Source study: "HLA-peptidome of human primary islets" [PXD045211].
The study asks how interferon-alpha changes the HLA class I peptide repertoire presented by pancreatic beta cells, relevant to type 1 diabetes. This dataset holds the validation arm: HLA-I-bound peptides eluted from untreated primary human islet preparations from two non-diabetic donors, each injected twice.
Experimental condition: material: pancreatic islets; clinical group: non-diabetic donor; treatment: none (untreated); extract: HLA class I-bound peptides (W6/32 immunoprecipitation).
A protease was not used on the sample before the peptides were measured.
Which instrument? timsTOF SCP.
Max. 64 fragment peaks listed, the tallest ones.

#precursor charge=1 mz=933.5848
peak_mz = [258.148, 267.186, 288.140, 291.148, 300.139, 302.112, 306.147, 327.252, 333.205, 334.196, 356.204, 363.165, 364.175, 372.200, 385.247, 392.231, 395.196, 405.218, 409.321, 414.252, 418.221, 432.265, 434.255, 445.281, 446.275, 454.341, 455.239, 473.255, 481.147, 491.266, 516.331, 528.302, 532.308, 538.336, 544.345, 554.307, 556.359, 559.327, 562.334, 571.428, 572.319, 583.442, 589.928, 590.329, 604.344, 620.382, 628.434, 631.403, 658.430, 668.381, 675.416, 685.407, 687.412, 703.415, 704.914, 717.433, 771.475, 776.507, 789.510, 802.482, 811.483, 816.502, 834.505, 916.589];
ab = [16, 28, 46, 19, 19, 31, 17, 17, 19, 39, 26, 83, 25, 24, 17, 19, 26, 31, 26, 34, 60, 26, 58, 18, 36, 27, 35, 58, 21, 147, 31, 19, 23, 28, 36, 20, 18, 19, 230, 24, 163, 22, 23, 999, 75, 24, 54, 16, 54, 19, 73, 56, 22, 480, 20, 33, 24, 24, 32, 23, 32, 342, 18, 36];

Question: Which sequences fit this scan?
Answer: GTFGKVILV - almost certain, 99%

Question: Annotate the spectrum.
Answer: 306.147 (b3+), 363.165 (b4+), 364.175 (b4+ 13C), 432.265 (internal-FGKV), 454.341 (internal-KVIL), 473.255 (b5-H2O+), 491.266 (b5+), 562.334 (a6+), 571.428 (y5+), 572.319 (b6-H2O+), 590.329 (b6+), 628.434 (y6+), 675.416 (a7+), 685.407 (b7-H2O+), 703.415 (b7+), 816.502 (b8+)

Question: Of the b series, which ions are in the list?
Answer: b3, b4, b5, b6, b7 and b8.

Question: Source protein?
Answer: RAC-beta serine/threonine-protein kinase (AKT2, P31751), residues 161 to 169 (not unique: other genes encoding it, 2).

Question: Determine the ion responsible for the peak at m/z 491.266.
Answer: The peak at m/z 491.266 is assigned to b5+, which represents the first 5 residues (GTFGK), charge 1+.